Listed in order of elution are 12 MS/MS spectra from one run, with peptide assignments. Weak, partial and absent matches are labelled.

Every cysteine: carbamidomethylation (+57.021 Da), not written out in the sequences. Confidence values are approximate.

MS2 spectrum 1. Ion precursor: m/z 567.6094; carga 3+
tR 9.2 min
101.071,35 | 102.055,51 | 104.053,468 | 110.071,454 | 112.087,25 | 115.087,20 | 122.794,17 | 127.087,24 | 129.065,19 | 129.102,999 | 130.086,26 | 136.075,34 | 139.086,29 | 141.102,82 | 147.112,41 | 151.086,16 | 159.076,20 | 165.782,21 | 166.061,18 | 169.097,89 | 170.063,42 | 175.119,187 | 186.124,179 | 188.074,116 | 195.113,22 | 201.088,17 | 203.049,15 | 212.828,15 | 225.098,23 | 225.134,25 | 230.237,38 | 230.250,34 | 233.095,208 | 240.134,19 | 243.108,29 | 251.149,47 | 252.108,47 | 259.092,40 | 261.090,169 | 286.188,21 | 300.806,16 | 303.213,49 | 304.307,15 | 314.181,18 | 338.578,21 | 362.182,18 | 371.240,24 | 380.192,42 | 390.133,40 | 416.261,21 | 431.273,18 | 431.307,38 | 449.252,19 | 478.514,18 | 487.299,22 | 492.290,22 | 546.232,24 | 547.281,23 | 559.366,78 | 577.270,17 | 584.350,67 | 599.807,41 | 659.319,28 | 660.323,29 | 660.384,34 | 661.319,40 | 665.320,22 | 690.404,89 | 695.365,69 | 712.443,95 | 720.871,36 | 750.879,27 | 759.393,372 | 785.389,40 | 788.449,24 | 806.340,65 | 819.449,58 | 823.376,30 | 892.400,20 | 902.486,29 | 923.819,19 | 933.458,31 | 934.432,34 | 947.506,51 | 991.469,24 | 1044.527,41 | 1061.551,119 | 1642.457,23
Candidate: MEELHNQEMQKRK
Match confidence: 99%
Share of listed intensity explained: 55%
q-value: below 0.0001
Neutral mass: 1699.806 Da
Annotated peaks: 147.112 -> y(1), 303.213 -> y(2), 431.307 -> y(3), 559.366 -> y(4), 690.404 -> y(5), 819.449 -> y(6), 947.506 -> y(7), 1061.551 -> y(8), 599.807 -> y(9)++, 720.871 -> y(11)++, 785.389 -> y(12)++, 261.090 -> b(2), 390.133 -> b(3), 129.102 -> y(1)-H2O, 130.086 -> y(1)-NH3, 286.188 -> y(2)-NH3, 1044.527 -> y(8)-NH3, 233.095 -> a(2), 362.182 -> int ELH-H2O, 380.192 -> int ELH, 101.071 -> imm Q, 102.055 -> imm E, 104.053 -> imm M, 110.071 -> imm H, 112.087 -> imm R-NH3

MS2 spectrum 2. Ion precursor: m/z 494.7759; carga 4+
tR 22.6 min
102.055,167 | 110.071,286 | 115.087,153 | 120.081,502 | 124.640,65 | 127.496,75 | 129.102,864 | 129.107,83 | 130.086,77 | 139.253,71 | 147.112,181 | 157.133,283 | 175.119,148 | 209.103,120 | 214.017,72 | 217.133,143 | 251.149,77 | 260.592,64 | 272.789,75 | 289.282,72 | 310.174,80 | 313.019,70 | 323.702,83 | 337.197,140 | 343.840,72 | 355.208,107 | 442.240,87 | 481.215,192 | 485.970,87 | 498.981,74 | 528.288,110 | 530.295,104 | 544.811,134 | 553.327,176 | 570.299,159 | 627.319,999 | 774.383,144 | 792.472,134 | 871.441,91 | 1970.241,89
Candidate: KAHLGTALKANPFGGASHAK
Match confidence: 90%
Share of listed intensity explained: 66%
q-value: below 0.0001
Neutral mass: 1975.074 Da
Annotated peaks: 147.112 -> y(1), 355.208 -> y(3), 442.240 -> y(4), 570.299 -> y(6), 627.319 -> y(7), 774.383 -> y(8), 871.441 -> y(9), 337.197 -> b(3), 792.472 -> b(8), 553.327 -> b(11)++, 129.102 -> y(1)-H2O, 130.086 -> y(1)-NH3, 217.133 -> b(4)-NH3++, 544.811 -> b(11)-NH3++, 209.103 -> int AH, 251.149 -> int HL, 110.071 -> imm H, 120.081 -> imm F

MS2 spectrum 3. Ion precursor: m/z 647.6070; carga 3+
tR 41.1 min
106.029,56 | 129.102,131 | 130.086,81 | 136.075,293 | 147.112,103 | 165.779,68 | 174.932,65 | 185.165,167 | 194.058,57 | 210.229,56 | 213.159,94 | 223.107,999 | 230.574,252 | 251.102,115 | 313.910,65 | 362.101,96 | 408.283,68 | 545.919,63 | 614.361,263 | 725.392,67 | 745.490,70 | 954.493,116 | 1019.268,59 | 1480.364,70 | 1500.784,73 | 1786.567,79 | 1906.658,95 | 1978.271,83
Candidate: SYEDDDDMDLQPNKQK
Match confidence: 60%
Neutral mass: 1939.799 Da
Annotated peaks: 147.112 -> y(1), 614.361 -> y(5), 251.102 -> b(2), 129.102 -> y(1)-H2O, 130.086 -> y(1)-NH3, 725.392 -> y(6)-NH3, 223.107 -> a(2), 362.101 -> int DDM, 136.075 -> imm Y

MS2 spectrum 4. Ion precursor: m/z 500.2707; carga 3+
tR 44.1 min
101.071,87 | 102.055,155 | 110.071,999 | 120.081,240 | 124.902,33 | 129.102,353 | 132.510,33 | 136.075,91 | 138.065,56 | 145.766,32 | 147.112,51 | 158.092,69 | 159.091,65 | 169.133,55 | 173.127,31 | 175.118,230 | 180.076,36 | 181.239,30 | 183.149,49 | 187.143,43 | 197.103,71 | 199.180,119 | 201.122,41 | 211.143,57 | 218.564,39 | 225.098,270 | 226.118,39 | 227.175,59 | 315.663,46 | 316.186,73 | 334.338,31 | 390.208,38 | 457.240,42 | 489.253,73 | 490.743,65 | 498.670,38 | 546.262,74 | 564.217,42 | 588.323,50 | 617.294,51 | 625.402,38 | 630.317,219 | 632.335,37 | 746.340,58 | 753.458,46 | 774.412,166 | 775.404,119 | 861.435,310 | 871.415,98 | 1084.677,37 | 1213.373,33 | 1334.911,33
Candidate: LLRELQEAQNER
Match confidence: 90%
Share of listed intensity explained: 19%
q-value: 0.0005
Neutral mass: 1497.790 Da
Annotated peaks: 175.118 -> y(1), 546.262 -> y(4), 617.294 -> y(5), 746.340 -> y(6), 227.175 -> b(2), 625.402 -> b(5), 753.458 -> b(6), 158.092 -> y(1)-NH3, 199.180 -> a(2), 101.071 -> imm Q, 102.055 -> imm E

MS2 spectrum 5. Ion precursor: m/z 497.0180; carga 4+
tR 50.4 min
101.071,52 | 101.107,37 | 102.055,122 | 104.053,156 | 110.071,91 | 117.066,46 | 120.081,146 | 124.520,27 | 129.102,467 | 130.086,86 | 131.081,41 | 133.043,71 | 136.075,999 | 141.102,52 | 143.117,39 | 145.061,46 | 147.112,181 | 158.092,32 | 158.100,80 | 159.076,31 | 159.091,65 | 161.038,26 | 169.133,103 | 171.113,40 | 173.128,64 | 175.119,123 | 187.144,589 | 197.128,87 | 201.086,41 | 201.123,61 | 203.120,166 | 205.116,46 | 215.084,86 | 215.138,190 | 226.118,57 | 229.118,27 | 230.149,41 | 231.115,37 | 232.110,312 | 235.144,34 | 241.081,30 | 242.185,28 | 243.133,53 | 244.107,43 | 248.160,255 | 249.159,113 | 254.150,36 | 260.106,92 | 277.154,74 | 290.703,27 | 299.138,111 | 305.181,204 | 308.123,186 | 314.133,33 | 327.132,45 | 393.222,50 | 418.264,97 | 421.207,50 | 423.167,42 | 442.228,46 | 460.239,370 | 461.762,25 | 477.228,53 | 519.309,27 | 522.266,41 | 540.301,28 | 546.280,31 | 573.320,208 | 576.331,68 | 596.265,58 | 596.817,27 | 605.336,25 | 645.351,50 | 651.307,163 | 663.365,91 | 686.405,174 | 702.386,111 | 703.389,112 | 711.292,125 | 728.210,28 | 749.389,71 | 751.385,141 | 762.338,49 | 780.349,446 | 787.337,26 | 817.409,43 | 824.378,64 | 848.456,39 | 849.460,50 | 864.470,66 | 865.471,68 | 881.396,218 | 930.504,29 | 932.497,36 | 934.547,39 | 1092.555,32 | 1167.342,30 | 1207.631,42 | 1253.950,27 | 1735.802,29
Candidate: CVYYRKPLLESGTLGTK
Match confidence: 99%
Share of listed intensity explained: 33%
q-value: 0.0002
Neutral mass: 1984.043 Da
Annotated peaks: 147.112 -> y(1), 248.160 -> y(2), 305.181 -> y(3), 418.264 -> y(4), 519.309 -> y(5), 576.331 -> y(6), 663.365 -> y(7), 260.106 -> b(2), 423.167 -> b(3), 129.102 -> y(1)-H2O, 130.086 -> y(1)-NH3, 230.149 -> y(2)-H2O, 201.123 -> y(4)-NH3++, 645.351 -> y(7)-H2O, 133.043 -> a(1), 232.110 -> a(2), 540.301 -> int PLLES, 101.107 -> imm K, 102.055 -> imm E, 136.075 -> imm Y

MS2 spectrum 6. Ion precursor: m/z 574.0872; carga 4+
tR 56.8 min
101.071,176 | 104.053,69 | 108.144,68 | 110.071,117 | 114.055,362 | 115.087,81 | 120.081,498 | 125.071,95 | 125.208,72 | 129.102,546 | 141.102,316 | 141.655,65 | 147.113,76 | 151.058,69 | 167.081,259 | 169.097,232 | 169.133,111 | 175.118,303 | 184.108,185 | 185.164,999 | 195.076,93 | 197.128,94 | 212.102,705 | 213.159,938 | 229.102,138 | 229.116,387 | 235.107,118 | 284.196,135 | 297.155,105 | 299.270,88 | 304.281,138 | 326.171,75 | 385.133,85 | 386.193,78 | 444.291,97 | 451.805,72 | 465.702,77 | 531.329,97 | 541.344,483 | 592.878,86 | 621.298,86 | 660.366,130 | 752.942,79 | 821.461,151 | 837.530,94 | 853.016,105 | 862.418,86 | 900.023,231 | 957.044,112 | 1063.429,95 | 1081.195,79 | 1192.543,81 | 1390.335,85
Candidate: VIAPNPAQLQGQRGPPKPGLVR
Match confidence: 90%
Share of listed intensity explained: 35%
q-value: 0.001
Neutral mass: 2292.320 Da
Annotated peaks: 175.118 -> y(1), 444.291 -> y(4), 541.344 -> y(5), 900.023 -> y(17)++, 957.044 -> y(18)++, 213.159 -> b(2), 284.196 -> b(3), 185.164 -> a(2), 297.155 -> int PAQ, 101.071 -> imm Q

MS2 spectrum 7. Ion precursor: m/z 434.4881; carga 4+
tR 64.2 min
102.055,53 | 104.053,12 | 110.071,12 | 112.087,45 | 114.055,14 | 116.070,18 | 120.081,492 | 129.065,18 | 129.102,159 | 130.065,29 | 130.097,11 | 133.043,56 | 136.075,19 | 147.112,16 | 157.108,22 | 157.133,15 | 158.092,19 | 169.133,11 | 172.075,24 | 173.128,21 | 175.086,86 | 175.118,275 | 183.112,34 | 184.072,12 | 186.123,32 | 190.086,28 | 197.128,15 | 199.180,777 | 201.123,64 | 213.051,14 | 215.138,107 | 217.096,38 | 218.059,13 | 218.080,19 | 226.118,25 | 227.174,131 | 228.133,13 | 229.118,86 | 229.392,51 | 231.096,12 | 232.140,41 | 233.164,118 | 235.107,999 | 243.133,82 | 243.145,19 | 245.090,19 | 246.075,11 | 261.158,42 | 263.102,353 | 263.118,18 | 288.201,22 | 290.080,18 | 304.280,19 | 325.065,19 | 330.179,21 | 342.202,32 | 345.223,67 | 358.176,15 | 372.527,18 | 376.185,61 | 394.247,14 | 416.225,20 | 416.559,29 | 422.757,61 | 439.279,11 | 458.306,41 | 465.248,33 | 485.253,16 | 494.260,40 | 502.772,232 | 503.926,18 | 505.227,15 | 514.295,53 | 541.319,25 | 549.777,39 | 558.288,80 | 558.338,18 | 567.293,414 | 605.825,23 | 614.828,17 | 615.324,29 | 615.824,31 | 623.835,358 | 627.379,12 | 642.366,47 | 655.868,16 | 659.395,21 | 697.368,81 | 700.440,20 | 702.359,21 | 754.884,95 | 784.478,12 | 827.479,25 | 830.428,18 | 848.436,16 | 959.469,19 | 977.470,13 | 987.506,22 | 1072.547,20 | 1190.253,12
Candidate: LIDFLECGKTNLRR
Match confidence: 99%
Share of listed intensity explained: 80%
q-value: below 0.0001
Neutral mass: 1733.923 Da
Annotated peaks: 175.118 -> y(1), 659.395 -> y(5), 394.247 -> y(6)++, 422.757 -> y(7)++, 502.772 -> y(8)++, 567.293 -> y(9)++, 623.835 -> y(10)++, 416.225 -> y(10)+++, 697.368 -> y(11)++, 465.248 -> y(11)+++, 754.884 -> y(12)++, 227.174 -> b(2), 342.202 -> b(3), 157.108 -> y(1)-H2O, 158.092 -> y(1)-NH3, 541.319 -> y(4)-NH3, 642.366 -> y(5)-NH3, 827.479 -> y(7)-NH3, 987.506 -> y(8)-NH3, 494.260 -> y(8)-NH3++, 558.288 -> y(9)-H2O++, 614.828 -> y(10)-H2O++, 615.324 -> y(10)-NH3++, 199.180 -> a(2), 186.123 -> int GK, 201.123 -> int ID-CO, 215.138 -> int LE-CO, 218.059 -> int CG, 228.133 -> int NL, 229.118 -> int ID, 233.164 -> int FL-CO, 235.107 -> int DF-CO, 243.133 -> int LE, 261.158 -> int FL, 263.102 -> int DF, 290.080 -> int EC, 376.185 -> int IDF, 505.227 -> int DFLE, 102.055 -> imm E, 112.087 -> imm R-NH3, 120.081 -> imm F, 133.043 -> imm C(cam), 416.559 -> y(10)+++ iso1, 615.824 -> y(10)-NH3++ iso1

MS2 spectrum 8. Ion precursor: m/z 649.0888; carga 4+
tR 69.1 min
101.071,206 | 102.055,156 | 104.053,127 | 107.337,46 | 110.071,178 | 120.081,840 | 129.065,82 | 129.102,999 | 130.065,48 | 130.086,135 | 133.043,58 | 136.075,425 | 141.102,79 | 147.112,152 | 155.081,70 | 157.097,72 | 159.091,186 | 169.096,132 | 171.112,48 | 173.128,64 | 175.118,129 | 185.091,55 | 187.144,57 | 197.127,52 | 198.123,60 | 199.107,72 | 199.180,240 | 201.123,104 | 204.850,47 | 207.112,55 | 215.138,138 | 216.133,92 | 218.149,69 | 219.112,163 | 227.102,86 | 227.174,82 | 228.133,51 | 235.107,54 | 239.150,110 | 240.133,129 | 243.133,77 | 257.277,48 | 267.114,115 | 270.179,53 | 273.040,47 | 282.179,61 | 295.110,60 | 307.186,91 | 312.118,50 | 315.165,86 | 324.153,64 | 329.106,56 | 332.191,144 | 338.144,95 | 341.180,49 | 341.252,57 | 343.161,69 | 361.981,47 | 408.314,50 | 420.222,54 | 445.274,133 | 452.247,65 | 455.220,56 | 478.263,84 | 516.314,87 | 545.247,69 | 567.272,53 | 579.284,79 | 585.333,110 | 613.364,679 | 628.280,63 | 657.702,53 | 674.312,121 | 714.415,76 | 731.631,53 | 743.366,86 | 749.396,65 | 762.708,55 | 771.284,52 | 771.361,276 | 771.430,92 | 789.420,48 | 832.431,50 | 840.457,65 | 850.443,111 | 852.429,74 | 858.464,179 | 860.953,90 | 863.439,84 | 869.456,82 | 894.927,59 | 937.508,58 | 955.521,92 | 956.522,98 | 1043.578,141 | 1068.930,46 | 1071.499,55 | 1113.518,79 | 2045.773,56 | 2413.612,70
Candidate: QKYLSFTPPEKDGFPSGTPALNAK
Match confidence: 99%
Share of listed intensity explained: 54%
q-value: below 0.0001
Neutral mass: 2592.326 Da
Annotated peaks: 147.112 -> y(1), 218.149 -> y(2), 332.191 -> y(3), 445.274 -> y(4), 516.314 -> y(5), 613.364 -> y(6), 307.186 -> y(6)++, 714.415 -> y(7), 771.430 -> y(8), 858.464 -> y(9), 955.521 -> y(10), 478.263 -> y(10)++, 863.439 -> y(17)++, 420.222 -> b(3), 129.102 -> y(1)-H2O, 130.086 -> y(1)-NH3, 201.123 -> y(2)-NH3, 315.165 -> y(3)-NH3, 840.457 -> y(9)-H2O, 937.508 -> y(10)-H2O, 239.150 -> b(2)-H2O, 240.133 -> b(2)-NH3, 120.081 -> b(2)-H2O++, 749.396 -> b(6)-H2O, 850.443 -> b(7)-H2O, 101.071 -> a(1), 282.179 -> int PAL, 324.153 -> int PPE, 343.161 -> int PSGT, 452.247 -> int PPEK, 567.272 -> int PPEKD, 674.312 -> int PEKDGF, 102.055 -> imm E, 136.075 -> imm Y, 956.522 -> y(10) iso1

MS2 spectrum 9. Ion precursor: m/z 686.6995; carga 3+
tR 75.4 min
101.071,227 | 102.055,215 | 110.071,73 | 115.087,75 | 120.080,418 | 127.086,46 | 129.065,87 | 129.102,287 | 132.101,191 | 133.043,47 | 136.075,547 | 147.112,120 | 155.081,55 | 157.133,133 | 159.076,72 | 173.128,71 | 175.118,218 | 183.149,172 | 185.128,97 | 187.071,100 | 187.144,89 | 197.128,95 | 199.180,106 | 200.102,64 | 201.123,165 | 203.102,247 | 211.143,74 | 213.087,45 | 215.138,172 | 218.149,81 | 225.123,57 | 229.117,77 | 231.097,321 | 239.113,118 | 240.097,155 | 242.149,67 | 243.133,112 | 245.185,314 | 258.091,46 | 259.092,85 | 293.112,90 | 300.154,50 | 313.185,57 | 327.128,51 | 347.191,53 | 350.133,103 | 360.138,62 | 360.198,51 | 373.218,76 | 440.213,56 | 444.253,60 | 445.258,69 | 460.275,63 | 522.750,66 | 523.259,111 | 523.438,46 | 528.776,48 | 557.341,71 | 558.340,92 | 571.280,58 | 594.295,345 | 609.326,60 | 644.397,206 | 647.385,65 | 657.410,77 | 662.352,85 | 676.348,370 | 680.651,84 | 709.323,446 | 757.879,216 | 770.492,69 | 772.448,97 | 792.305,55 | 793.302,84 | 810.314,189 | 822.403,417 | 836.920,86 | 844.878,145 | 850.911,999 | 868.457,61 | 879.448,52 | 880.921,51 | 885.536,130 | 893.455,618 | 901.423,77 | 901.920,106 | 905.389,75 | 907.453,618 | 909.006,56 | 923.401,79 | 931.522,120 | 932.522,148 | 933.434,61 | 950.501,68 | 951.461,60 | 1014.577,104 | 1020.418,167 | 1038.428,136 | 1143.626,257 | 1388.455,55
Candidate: LRRESPESEGPIYEGLIL
Match confidence: 90%
Share of listed intensity explained: 29%
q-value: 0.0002
Neutral mass: 2057.077 Da
Annotated peaks: 132.101 -> y(1), 245.185 -> y(2), 868.457 -> b(7), 571.280 -> b(10)++, 676.348 -> b(12)++, 757.879 -> b(13)++, 822.403 -> b(14)++, 850.911 -> b(15)++, 907.453 -> b(16)++, 127.086 -> b(2)-NH3++, 300.154 -> int EGL, 350.133 -> int YEG, 102.055 -> imm E, 136.075 -> imm Y

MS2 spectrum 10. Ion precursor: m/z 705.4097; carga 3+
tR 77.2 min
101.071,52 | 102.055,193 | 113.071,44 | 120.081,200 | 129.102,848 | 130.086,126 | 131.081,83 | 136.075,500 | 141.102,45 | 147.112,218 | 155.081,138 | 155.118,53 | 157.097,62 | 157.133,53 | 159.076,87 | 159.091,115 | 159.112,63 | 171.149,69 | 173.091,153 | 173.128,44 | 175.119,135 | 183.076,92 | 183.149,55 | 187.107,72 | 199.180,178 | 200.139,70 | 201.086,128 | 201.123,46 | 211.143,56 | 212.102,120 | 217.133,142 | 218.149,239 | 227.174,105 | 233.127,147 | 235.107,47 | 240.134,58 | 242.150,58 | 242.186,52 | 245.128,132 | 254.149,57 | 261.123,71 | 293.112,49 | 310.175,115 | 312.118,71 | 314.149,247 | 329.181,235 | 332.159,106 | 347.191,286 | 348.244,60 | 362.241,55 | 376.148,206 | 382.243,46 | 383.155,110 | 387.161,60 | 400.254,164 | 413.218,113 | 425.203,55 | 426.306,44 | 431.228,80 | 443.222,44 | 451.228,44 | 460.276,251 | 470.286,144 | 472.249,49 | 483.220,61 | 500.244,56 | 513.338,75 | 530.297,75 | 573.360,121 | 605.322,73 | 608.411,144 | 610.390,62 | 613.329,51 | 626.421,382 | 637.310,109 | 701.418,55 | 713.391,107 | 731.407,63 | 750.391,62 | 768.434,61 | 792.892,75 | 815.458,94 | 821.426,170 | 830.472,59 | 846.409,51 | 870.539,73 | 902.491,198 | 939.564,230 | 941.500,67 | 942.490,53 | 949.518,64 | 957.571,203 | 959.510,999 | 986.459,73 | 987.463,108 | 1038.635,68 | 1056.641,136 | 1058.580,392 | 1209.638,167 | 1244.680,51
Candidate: LLKASIPFSVVGSNQLIEAK
Match confidence: 99%
Share of listed intensity explained: 68%
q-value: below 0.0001
Neutral mass: 2113.207 Da
Annotated peaks: 147.112 -> y(1), 218.149 -> y(2), 347.191 -> y(3), 460.276 -> y(4), 573.360 -> y(5), 701.418 -> y(6), 815.458 -> y(7), 902.491 -> y(8), 959.510 -> y(9), 1058.580 -> y(10), 1244.680 -> y(12), 227.174 -> b(2), 426.306 -> b(4), 513.338 -> b(5), 626.421 -> b(6), 362.241 -> b(7)++, 870.539 -> b(8), 957.571 -> b(9), 1056.641 -> b(10), 129.102 -> y(1)-H2O, 130.086 -> y(1)-NH3, 200.139 -> y(2)-H2O, 201.123 -> y(2)-NH3, 329.181 -> y(3)-H2O, 941.500 -> y(9)-H2O, 942.490 -> y(9)-NH3, 608.411 -> b(6)-H2O, 939.564 -> b(9)-H2O, 470.286 -> b(9)-H2O++, 1038.635 -> b(10)-H2O, 199.180 -> a(2), 131.081 -> int AS-CO, 157.097 -> int VG, 159.076 -> int AS, 159.112 -> int SV-CO, 173.091 -> int EA-CO, 183.076 -> int EA-H2O, 183.149 -> int IP-CO, 187.107 -> int SV, 201.086 -> int EA, 211.143 -> int IP, 217.133 -> int PF-CO, 235.107 -> int FS, 242.150 -> int QL, 242.186 -> int LK, 245.128 -> int PF, 314.149 -> int PFS-H2O, 332.159 -> int PFS, 387.161 -> int GSNQ, 400.254 -> int LKAS, 431.228 -> int PFSV, 443.222 -> int SNQL, 530.297 -> int PFSVV, 101.071 -> imm Q, 102.055 -> imm E, 120.081 -> imm F

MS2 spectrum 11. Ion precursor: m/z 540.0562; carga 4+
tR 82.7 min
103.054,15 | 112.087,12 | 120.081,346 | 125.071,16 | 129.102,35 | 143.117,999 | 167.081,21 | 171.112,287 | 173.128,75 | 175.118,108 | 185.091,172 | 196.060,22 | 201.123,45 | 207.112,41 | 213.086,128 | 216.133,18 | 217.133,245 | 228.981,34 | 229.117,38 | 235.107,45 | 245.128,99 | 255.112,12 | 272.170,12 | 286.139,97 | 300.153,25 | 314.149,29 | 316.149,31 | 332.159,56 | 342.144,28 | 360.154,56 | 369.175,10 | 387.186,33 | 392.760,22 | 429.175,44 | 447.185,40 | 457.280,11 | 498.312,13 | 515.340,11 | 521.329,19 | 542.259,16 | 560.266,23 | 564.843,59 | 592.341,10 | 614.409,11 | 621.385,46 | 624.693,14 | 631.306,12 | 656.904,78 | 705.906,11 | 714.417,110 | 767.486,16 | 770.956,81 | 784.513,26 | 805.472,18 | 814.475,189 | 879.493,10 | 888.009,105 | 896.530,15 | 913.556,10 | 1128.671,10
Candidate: GIDPFSLDALSKEGIVALRR
Match confidence: 99%
Share of listed intensity explained: 94%
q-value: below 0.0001
Neutral mass: 2156.196 Da
Annotated peaks: 175.118 -> y(1), 515.340 -> y(4), 614.409 -> y(5), 784.513 -> y(7), 392.760 -> y(7)++, 913.556 -> y(8), 457.280 -> y(8)++, 521.329 -> y(9)++, 1128.671 -> y(10), 564.843 -> y(10)++, 621.385 -> y(11)++, 656.904 -> y(12)++, 714.417 -> y(13)++, 770.956 -> y(14)++, 814.475 -> y(15)++, 888.009 -> y(16)++, 592.341 -> y(16)+++, 624.693 -> y(17)+++, 171.112 -> b(2), 286.139 -> b(3), 498.312 -> y(4)-NH3, 767.486 -> y(7)-NH3, 896.530 -> y(8)-NH3, 705.906 -> y(13)-NH3++, 805.472 -> y(15)-H2O++, 879.493 -> y(16)-NH3++, 143.117 -> a(2), 173.128 -> int SL-CO, 185.091 -> int DP-CO, 201.123 -> int SL, 207.112 -> int FS-CO, 213.086 -> int DP, 216.133 -> int SK, 217.133 -> int PF-CO, 229.117 -> int ID, 235.107 -> int FS, 245.128 -> int PF, 300.153 -> int LDA, 314.149 -> int PFS-H2O, 316.149 -> int SLD, 332.159 -> int PFS, 360.154 -> int DPF, 387.186 -> int SLDA, 447.185 -> int DPFS, 560.266 -> int PFSLD, 631.306 -> int PFSLDA, 112.087 -> imm R-NH3, 120.081 -> imm F

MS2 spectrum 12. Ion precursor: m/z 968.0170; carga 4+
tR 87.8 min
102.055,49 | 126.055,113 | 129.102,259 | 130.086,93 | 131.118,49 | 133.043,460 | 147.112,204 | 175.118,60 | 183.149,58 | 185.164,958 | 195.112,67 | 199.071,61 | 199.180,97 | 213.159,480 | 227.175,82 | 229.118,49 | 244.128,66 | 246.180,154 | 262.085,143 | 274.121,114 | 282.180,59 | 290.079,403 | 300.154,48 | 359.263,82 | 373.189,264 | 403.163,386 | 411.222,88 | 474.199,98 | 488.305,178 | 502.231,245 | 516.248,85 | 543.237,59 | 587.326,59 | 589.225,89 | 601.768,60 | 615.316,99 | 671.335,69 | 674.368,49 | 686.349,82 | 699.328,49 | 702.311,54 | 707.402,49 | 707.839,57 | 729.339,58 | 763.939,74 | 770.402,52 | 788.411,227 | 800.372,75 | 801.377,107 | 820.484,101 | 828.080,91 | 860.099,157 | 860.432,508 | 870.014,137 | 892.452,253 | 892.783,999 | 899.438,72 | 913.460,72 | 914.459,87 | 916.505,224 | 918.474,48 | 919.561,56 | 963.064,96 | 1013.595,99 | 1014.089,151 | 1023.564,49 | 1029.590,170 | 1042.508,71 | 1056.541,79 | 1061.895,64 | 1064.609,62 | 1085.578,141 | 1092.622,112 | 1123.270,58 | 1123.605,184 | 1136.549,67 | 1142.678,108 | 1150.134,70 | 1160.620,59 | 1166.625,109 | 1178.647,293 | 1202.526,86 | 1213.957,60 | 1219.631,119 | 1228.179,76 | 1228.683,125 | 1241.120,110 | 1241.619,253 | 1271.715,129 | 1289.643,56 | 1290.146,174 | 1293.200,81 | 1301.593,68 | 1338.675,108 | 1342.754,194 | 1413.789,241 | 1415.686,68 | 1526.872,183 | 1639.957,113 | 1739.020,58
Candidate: VLCELADLQDKEVGDGTTSVVIIAAELLKNADELVK
Match confidence: 99%
Share of listed intensity explained: 66%
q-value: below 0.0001
Neutral mass: 3868.039 Da
Annotated peaks: 147.112 -> y(1), 246.180 -> y(2), 359.263 -> y(3), 488.305 -> y(4), 674.368 -> y(6), 788.411 -> y(7), 916.505 -> y(8), 1029.590 -> y(9), 1142.678 -> y(10), 1271.715 -> y(11), 1342.754 -> y(12), 1413.789 -> y(13), 707.402 -> y(13)++, 1526.872 -> y(14), 763.939 -> y(14)++, 1639.957 -> y(15), 820.484 -> y(15)++, 1739.020 -> y(16), 870.014 -> y(16)++, 963.064 -> y(18)++, 1013.595 -> y(19)++, 1092.622 -> y(21)++, 1150.134 -> y(22)++, 1178.647 -> y(23)++, 1228.179 -> y(24)++, 1023.564 -> y(29)+++, 1061.895 -> y(30)+++, 1085.578 -> y(31)+++, 1123.270 -> y(32)+++, 1219.631 -> y(34)+++, 213.159 -> b(2), 373.189 -> b(3), 502.231 -> b(4), 615.316 -> b(5), 686.349 -> b(6), 801.377 -> b(7), 914.459 -> b(8), 707.839 -> b(12)++, 129.102 -> y(1)-H2O, 130.086 -> y(1)-NH3, 770.402 -> y(7)-H2O, 699.328 -> b(12)-NH3++, 185.164 -> a(2), 199.180 -> int II-CO, 227.175 -> int II, 229.118 -> int DL, 244.128 -> int DK, 262.085 -> int CE-CO, 274.121 -> int LC, 290.079 -> int CE, 300.154 -> int LAD, 403.163 -> int LCE, 474.199 -> int CELA, 516.248 -> int LCEL, 102.055 -> imm E, 133.043 -> imm C(cam), 1014.089 -> y(19)++ iso1, 1123.605 -> y(32)+++ iso1, 1228.683 -> y(24)++ iso1

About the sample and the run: Sample: Homo sapiens. Experimental condition: strain: HEK293T; material: cells, streptavidin pull-down of biotinylated proteins; treatment: biotin; dose: 500 µM biotin; time: 3 h biotin labelling; medium: DMEM with 10% fetal bovine serum. Digest: trypsin. The mass spectrometer used was LTQ Orbitrap Velos, with HCD as the fragmentation method.